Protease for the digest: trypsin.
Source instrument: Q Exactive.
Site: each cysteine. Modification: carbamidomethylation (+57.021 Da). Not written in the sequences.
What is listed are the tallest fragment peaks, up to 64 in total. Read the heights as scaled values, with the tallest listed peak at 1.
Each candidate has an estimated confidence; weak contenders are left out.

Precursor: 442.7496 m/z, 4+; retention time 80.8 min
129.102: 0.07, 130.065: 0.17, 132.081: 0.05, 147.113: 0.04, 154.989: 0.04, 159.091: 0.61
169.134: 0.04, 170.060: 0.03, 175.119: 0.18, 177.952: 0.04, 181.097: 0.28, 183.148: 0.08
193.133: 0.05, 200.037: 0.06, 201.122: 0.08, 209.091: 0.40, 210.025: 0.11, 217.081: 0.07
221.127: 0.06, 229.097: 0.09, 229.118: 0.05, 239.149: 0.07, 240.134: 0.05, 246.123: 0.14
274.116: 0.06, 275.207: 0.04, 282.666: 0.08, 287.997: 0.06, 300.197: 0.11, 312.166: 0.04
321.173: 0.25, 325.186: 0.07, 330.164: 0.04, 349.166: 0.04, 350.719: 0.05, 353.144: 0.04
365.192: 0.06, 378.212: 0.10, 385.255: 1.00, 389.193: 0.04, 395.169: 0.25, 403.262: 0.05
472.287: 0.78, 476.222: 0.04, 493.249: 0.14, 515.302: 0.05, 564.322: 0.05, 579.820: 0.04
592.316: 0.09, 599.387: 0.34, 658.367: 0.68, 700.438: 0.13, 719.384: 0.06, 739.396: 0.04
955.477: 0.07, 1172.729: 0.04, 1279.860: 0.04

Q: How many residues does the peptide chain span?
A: The peptide is 16 residues long.

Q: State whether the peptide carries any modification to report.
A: No reportable modification.

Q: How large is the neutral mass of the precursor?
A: Result 1766.969 Da; calc: (m/z − 1.00728) × 4.

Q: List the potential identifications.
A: NLHGAVFTDLTPVQKK
ID confidence: 99%

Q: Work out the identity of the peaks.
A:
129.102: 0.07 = y1-H2O, 130.065: 0.17 = ?, 132.081: 0.05 = ?, 147.113: 0.04 = y1, 154.989: 0.04 = ?, 159.091: 0.61 = ?
169.134: 0.04 = ?, 170.060: 0.03 = ?, 175.119: 0.18 = ?, 177.952: 0.04 = ?, 181.097: 0.28 = ?, 183.148: 0.08 = ?
193.133: 0.05 = ?, 200.037: 0.06 = ?, 201.122: 0.08 = ?, 209.091: 0.40 = ?, 210.025: 0.11 = ?, 217.081: 0.07 = ?
221.127: 0.06 = ?, 229.097: 0.09 = ?, 229.118: 0.05 = ?, 239.149: 0.07 = ?, 240.134: 0.05 = ?, 246.123: 0.14 = ?
274.116: 0.06 = ?, 275.207: 0.04 = y2, 282.666: 0.08 = ?, 287.997: 0.06 = ?, 300.197: 0.11 = y5++, 312.166: 0.04 = ?
321.173: 0.25 = ?, 325.186: 0.07 = ?, 330.164: 0.04 = ?, 349.166: 0.04 = ?, 350.719: 0.05 = y6++, 353.144: 0.04 = ?
365.192: 0.06 = b3, 378.212: 0.10 = ?, 385.255: 1.00 = y3-H2O, 389.193: 0.04 = ?, 395.169: 0.25 = ?, 403.262: 0.05 = y3
472.287: 0.78 = ?, 476.222: 0.04 = b5-NH3, 493.249: 0.14 = b5, 515.302: 0.05 = y9++, 564.322: 0.05 = a6, 579.820: 0.04 = y10-H2O++
592.316: 0.09 = b6, 599.387: 0.34 = y5, 658.367: 0.68 = ?, 700.438: 0.13 = y6, 719.384: 0.06 = ?, 739.396: 0.04 = b7
955.477: 0.07 = b9, 1172.729: 0.04 = ?, 1279.860: 0.04 = ?

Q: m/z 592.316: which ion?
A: It is b6 at m/z 592.316: the first 6 residues (NLHGAV), charge 1+.

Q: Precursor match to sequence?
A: theoretical_mz=442.7493; error=+0.8 ppm.

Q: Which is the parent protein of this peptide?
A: Uncharacterized protein (C3747_87g53, A0A2V2WLL9, Trypanosoma cruzi), residues 98 to 113; it is shared, with other genes numbering 2.

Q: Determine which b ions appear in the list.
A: b3, b5, b6, b7 and b9.